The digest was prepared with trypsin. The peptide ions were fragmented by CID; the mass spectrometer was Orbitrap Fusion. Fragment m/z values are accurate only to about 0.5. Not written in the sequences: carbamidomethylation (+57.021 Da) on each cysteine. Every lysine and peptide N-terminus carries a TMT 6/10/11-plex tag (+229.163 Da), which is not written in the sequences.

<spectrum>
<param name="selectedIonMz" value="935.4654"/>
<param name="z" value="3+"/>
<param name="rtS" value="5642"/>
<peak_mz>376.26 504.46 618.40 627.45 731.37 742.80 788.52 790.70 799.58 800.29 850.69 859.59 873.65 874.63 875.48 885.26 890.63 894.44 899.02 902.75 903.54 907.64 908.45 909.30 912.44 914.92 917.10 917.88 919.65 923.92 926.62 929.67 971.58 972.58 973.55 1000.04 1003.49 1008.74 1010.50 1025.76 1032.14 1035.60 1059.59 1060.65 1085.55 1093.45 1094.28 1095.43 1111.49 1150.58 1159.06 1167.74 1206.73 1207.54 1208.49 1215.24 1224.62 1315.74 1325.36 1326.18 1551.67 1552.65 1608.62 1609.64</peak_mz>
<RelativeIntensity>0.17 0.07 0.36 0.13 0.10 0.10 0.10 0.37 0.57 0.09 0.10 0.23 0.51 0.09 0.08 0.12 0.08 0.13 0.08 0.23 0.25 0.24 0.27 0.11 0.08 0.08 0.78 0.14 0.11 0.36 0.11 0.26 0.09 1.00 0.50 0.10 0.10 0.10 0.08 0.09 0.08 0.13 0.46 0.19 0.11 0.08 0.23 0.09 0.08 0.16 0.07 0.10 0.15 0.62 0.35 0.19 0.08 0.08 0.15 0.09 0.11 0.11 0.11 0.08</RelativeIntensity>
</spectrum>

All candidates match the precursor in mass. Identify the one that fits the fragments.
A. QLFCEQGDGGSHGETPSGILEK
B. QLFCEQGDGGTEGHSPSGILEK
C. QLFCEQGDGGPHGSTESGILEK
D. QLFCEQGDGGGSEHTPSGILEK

The answer is B.

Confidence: 0.99
Labelled peaks: y7+ 972.58, b15++ 917.10, b8+ 1207.54, y14++ 799.58, b14++ 873.65, y7+ isotope 973.55, y8+ 1059.59, y3+ or b3+ 618.40, b8+ isotope 1208.49, precursor-H2O+++ 929.67, y19++ or b19++ 1094.28, y8+ isotope 1060.65, b21++ or y21-H2O++ 1215.24, y1+ 376.26, b20++ 1150.58, y10++ or y17-H2O+++ 627.45, b6+ 1035.60, y16++ 885.26, b12+ 1551.67, b13+ 1608.62, b12+ isotope 1552.65, y20++ 1167.74, b17-H2O++ 1000.04, y12++ 742.80, y5+ 788.52, y4+ 731.37, b13+ isotope 1609.64